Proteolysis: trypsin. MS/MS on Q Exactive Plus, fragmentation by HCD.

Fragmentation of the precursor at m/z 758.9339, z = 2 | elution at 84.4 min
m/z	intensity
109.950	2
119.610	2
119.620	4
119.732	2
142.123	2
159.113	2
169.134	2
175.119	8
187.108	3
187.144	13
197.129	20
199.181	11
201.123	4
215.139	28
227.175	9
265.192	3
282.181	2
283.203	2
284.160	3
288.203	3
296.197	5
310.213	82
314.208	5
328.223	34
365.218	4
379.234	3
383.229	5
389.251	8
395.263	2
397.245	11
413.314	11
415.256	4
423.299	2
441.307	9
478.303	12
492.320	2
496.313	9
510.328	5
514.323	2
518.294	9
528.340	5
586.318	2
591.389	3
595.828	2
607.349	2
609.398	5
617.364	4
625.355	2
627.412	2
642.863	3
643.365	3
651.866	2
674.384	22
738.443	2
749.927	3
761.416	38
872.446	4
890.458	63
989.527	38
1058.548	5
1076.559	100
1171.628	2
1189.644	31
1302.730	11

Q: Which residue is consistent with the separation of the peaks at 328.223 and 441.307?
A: Peak-to-peak difference 113.084; matches leucine or isoleucine (L/I), residue mass 113.084.

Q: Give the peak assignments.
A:
175.119	y1 +R
288.203	y2 +I
389.251	y3 +T
518.294	y4 +E
617.364	y5 +V
674.384	y6 +G
761.416	y7 +S
890.458	y8 +E
989.527	y9 +V
1076.559	y10 +S
1189.644	y11 +L
1302.730	y12 +L
651.866	y12^2
215.139	b2 +LT
328.223	b3 +L
441.307	b4 +L
528.340	b5 +S
627.412	b6 +V
872.446	y8-H2O
1058.548	y10-H2O
1171.628	y11-H2O
586.318	y11-H2O^2
642.863	y12-H2O^2
197.129	b2-H2O
310.213	b3-H2O
423.299	b4-H2O
510.328	b5-H2O
609.398	b6-H2O
738.443	b7-H2O
187.144	a2
413.314	a4
749.927	precursor-H2O^2
159.113	int(SV-CO)
187.108	int(SV)
199.181	int(LL-CO)
201.123	int(LS)
227.175	int(LL)
296.197	int(LLS-H2O)
314.208	int(LLS)
415.256	int(TLLS)
643.365	y12-H2O^2+i

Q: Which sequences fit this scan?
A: LTLLSVESGVETIR
Confidence: 99%
Other possibilities: none

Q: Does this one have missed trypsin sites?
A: No missed sites.

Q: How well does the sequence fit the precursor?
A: Theoretical m/z = 758.9327, thus error = +1.6 ppm.

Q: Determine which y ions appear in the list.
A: y1, y2, y3, y4, y5, y6, y7, y8, y9, y10, y11 and y12.

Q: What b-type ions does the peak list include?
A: b2, b3, b4, b5 and b6.